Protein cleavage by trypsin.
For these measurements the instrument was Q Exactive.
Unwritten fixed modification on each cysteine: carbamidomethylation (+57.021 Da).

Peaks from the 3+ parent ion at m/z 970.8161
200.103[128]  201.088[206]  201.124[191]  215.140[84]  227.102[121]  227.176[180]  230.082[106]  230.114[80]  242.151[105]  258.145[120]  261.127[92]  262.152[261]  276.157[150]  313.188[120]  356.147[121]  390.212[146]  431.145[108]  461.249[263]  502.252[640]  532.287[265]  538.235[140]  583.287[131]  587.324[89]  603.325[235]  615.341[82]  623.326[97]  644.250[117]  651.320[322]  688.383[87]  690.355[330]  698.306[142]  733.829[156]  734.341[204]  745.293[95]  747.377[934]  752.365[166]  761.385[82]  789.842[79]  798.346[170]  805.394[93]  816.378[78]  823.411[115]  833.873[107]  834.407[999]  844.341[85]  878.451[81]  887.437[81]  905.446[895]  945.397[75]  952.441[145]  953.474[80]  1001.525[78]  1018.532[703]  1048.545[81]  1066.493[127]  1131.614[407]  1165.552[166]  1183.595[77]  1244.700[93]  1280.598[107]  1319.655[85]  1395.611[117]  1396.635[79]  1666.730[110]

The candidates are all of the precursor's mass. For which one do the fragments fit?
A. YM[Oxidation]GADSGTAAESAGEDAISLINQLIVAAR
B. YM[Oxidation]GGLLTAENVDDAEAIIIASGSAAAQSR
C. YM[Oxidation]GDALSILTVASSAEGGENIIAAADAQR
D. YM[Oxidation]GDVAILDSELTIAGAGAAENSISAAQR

B, peptide YM[Oxidation]GGLLTAENVDDAEAIIIASGSAAAQSR. The b and y ion matches total 0 for A, 22 for B, 0 for C and 1 for D.

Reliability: 0.99
Peaks accounted for: AQ internal 200.103, AE internal 201.088, LT internal 215.140, LL internal 227.176, SAA internal 230.114, y2 262.152, y3 390.212, DDAE internal 431.145, y4 461.249, y5 532.287, b5 538.235, b6-CH4SO 587.324, y6 603.325, a6 623.326, b6 651.320, y7 690.355, y8 747.377, b7 752.365, b8-H2O 805.394, b8 823.411, y9 834.407, y10-H2O 887.437, y10 905.446, b9 952.441, y11 1018.532, b10 1066.493, y12 1131.614, b11 1165.552, y13 1244.700, b12 1280.598, b13 1395.611, b16 1666.730